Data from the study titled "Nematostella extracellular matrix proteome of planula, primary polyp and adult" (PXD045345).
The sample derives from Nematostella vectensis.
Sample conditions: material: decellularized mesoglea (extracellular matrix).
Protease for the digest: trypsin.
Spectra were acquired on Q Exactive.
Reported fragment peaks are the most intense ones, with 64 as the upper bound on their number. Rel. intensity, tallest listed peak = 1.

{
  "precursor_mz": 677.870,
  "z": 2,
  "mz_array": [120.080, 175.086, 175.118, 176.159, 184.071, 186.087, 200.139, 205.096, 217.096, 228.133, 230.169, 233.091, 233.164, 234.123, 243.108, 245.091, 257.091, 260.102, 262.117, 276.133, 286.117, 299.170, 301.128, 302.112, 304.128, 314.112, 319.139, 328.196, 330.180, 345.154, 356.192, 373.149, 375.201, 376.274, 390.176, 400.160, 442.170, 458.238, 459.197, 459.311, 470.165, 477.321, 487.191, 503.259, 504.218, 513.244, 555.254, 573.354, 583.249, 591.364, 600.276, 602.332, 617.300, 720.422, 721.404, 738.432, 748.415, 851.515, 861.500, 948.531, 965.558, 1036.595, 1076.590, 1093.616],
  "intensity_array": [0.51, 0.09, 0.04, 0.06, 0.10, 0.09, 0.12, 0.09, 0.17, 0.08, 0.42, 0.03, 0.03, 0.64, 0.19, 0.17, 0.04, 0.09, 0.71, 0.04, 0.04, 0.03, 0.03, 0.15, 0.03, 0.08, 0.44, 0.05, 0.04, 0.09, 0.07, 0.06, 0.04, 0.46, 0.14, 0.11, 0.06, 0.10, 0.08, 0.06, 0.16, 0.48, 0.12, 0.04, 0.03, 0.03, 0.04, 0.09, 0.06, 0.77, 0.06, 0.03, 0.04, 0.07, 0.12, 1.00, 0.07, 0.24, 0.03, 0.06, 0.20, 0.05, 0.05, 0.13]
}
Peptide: NFGANLFNTK(tmt)
Match confidence: very high
Share of listed intensity explained: 82%; Cleavages seen: 8 of 9; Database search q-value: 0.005
Annotation:
  120.080 F immonium
  186.087 int(AN)
  200.139 int(NL-CO)
  205.096 int(FG)
  228.133 int(NL)
  230.169 intact tag
  234.123 a2
  243.108 int(GAN)
  245.091 b2-NH3
  262.117 b2
  276.133 int(FGA)
  299.170 int(ANL)
  301.128 b3-H2O
  302.112 b3-NH3
  319.139 b3
  356.192 int(GANL)
  373.149 b4-NH3
  375.201 int(NLF)
  376.274 y1
  390.176 b4
  459.311 y2-H2O
  477.321 y2
  487.191 b5-NH3
  504.218 b5
  573.354 y3-H2O
  591.364 y3
  600.276 b6-NH3
  617.300 b6
  720.422 y4-H2O
  721.404 y4-NH3
  738.432 y4
  851.515 y5
  948.531 y6-NH3
  965.558 y6
  1036.595 y7
  1076.590 y8-NH3
  1093.616 y8